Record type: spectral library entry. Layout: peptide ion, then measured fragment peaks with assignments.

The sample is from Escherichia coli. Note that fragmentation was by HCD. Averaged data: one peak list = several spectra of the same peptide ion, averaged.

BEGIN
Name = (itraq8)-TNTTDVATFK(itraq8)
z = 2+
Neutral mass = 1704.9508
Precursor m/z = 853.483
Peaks
1. 139.087 = 105
2. 141.093 = 86
3. 141.103 = 168
4. 143.102 = 198
5. 143.110 = 136
6. 145.101 = 315
7. 145.110 = 114
8. 147.108 = 244
9. 149.117 = 151
10. 157.098 = 53
11. 161.111 = 46
12. 163.111 = 144
13. 165.118 = 77
14. 166.102 = 58
15. 188.111 = 89
16. 201.183 = 1000
17. 203.184 = 198
18. 205.191 = 252
19. 219.193 = 682
20. 221.194 = 120
21. 223.201 = 169
22. 233.133 = 69
23. 251.143 = 78
24. 305.210 = 263 (intact tag)
25. 362.232 = 108
26. 376.247 = 287
27. 380.201 = 46
28. 388.247 = 217
29. 398.212 = 67
30. 406.259 = 217 (b1)
31. 451.317 = 449 (y1)
32. 463.240 = 41
33. 489.333 = 136
34. 520.301 = 187 (b2)
35. 560.370 = 59
36. 598.385 = 192 (y2)
37. 621.352 = 127 (b3)
38. 699.431 = 168 (y3)
39. 722.399 = 78 (b4)
40. 770.469 = 156 (y4)
41. 819.414 = 67 (b5-H2O)
42. 837.426 = 579 (b5)
43. 844.477 = 116 (p-H2O 2+)
44. 844.973 = 178 (p-NH3 2+)
45. 869.539 = 164 (y5)
46. 908.498 = 40 (a6)
47. 936.492 = 245 (b6)
48. 984.570 = 61 (y6)
49. 1007.528 = 202 (b7)
50. 1085.615 = 69 (y7)
51. 1090.569 = 131 (b8-H2O)
52. 1108.581 = 92 (b8)
53. 1186.657 = 50 (y8)
54. 1237.638 = 59 (b9-H2O)
55. 1255.655 = 65 (b9)
56. 1273.656 = 49
57. 1300.700 = 78 (y9)
58. 1383.744 = 77
59. 1384.737 = 99
60. 1401.758 = 441
61. 1487.768 = 99
62. 1545.840 = 63
63. 1561.865 = 41
64. 1563.850 = 76
END
Estimated confidence: 99%

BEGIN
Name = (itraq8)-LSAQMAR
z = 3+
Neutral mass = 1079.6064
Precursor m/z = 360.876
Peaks
1. 101.072 = 166 (immonium Q)
2. 104.054 = 81 (immonium M)
3. 110.061 = 90
4. 110.072 = 99
5. 128.071 = 137
6. 129.103 = 44
7. 130.087 = 50
8. 131.082 = 165
9. 138.611 = 46
10. 139.087 = 114
11. 141.094 = 59
12. 141.103 = 56
13. 143.100 = 101
14. 143.110 = 60
15. 145.101 = 167
16. 145.111 = 52
17. 147.109 = 118
18. 149.117 = 74
19. 152.609 = 84
20. 153.109 = 1000
21. 155.082 = 43
22. 157.098 = 65
23. 158.082 = 68
24. 158.093 = 147 (y1-NH3)
25. 159.077 = 71
26. 159.105 = 64
27. 160.088 = 87
28. 161.111 = 52
29. 162.095 = 41
30. 163.099 = 153
31. 163.112 = 69
32. 165.119 = 81
33. 166.103 = 304
34. 167.082 = 98
35. 174.131 = 47
36. 175.120 = 421 (y1)
37. 181.639 = 88
38. 183.640 = 53
39. 188.150 = 65
40. 195.150 = 122
41. 200.104 = 73
42. 201.184 = 301
43. 203.185 = 86
44. 205.192 = 115
45. 219.194 = 198
46. 223.145 = 107
47. 223.203 = 77
48. 229.132 = 99 (y2-NH3)
49. 241.156 = 577
50. 244.127 = 67
51. 244.162 = 45
52. 246.158 = 127 (y2)
53. 265.684 = 68
54. 304.227 = 59
55. 305.210 = 144 (intact tag)
56. 377.198 = 182 (y3)
57. 418.297 = 163 (b1)
58. 451.318 = 380
59. 487.316 = 134 (b2-H2O)
60. 488.231 = 108 (y4-NH3)
61. 505.257 = 147 (y4)
62. 505.328 = 52 (b2)
63. 576.296 = 68 (y5)
64. 663.325 = 108 (y6)
END
Estimated confidence: 99%

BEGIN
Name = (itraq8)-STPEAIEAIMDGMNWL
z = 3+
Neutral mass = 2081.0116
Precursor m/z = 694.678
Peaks
1. 101.072 = 62
2. 102.056 = 202 (immonium E)
3. 104.054 = 307 (immonium M)
4. 110.072 = 162
5. 130.066 = 220
6. 132.082 = 162
7. 132.103 = 74 (y1)
8. 136.077 = 186
9. 143.102 = 54
10. 145.101 = 67
11. 147.078 = 59
12. 147.109 = 82
13. 157.135 = 122
14. 159.093 = 1000 (immonium W)
15. 163.099 = 122
16. 163.112 = 53
17. 166.103 = 190
18. 173.093 = 48
19. 175.120 = 56
20. 185.130 = 111
21. 199.109 = 52
22. 201.089 = 76
23. 201.185 = 156
24. 205.192 = 64
25. 215.141 = 51
26. 219.194 = 165
27. 221.196 = 47
28. 223.201 = 59
29. 227.104 = 143
30. 243.136 = 115
31. 244.131 = 178
32. 247.075 = 61
33. 259.095 = 110
34. 261.101 = 60
35. 273.138 = 112
36. 298.143 = 83 (int PEA)
37. 301.158 = 146
38. 303.114 = 49 (int GMN)
39. 304.098 = 166 (int MDG)
40. 305.213 = 87 (intact tag)
41. 314.175 = 70 (int EAI)
42. 318.183 = 74 (y2)
43. 323.224 = 76
44. 360.199 = 72
45. 374.235 = 58
46. 392.245 = 90 (b1)
47. 395.718 = 216
48. 419.253 = 61
49. 435.165 = 53
50. 451.318 = 151
51. 452.260 = 150
52. 475.282 = 141 (b2-H2O)
53. 493.294 = 346 (b2)
54. 503.207 = 67
55. 516.781 = 146
56. 550.300 = 57
57. 552.299 = 72
58. 719.391 = 341 (b4)
59. 761.441 = 46
60. 762.433 = 120 (a5)
61. 790.429 = 676 (b5)
62. 903.515 = 155 (b6)
63. 1032.556 = 129 (b7)
64. 1103.591 = 232 (b8)
END
Estimated confidence: 99%

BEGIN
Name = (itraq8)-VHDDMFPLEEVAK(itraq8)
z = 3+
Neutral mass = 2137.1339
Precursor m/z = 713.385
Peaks
1. 102.056 = 60 (immonium E)
2. 104.054 = 74 (immonium M)
3. 110.073 = 382 (immonium H)
4. 136.077 = 93
5. 139.088 = 101
6. 141.094 = 93
7. 141.103 = 79
8. 143.101 = 153
9. 145.101 = 149
10. 145.111 = 114
11. 147.110 = 149
12. 149.118 = 108
13. 157.098 = 76
14. 161.112 = 61
15. 162.095 = 66
16. 163.099 = 76
17. 163.112 = 75
18. 166.103 = 156
19. 175.121 = 99
20. 183.151 = 392
21. 201.185 = 427
22. 203.185 = 124
23. 205.192 = 144
24. 211.146 = 250
25. 219.114 = 59
26. 219.195 = 415
27. 221.196 = 129
28. 223.203 = 141
29. 249.054 = 237
30. 259.095 = 134
31. 263.141 = 394
32. 267.066 = 190
33. 291.136 = 489
34. 305.212 = 221 (intact tag)
35. 323.223 = 140
36. 328.689 = 70 (b3 2+)
37. 340.190 = 166 (int PLE)
38. 385.702 = 61
39. 386.202 = 1000 (b4 2+)
40. 390.206 = 271
41. 404.281 = 277 (b1)
42. 437.725 = 98
43. 451.319 = 568 (y1)
44. 451.723 = 314 (b5 2+)
45. 469.234 = 141 (int PLEE)
46. 489.274 = 75
47. 511.261 = 161
48. 522.357 = 473 (y2)
49. 525.258 = 225 (b6 2+)
50. 530.295 = 60
51. 573.785 = 83 (b7 2+)
52. 621.428 = 156 (y3)
53. 656.371 = 71 (b3)
54. 750.471 = 103 (y4)
55. 771.395 = 192 (b4)
56. 849.469 = 125
57. 850.466 = 153
58. 879.516 = 97 (y5)
59. 902.438 = 199 (b5)
60. 939.517 = 94
61. 1021.515 = 107 (a6)
62. 1038.583 = 67
63. 1049.508 = 299 (b6)
64. 1089.645 = 62 (y7)
END
Estimated confidence: 99%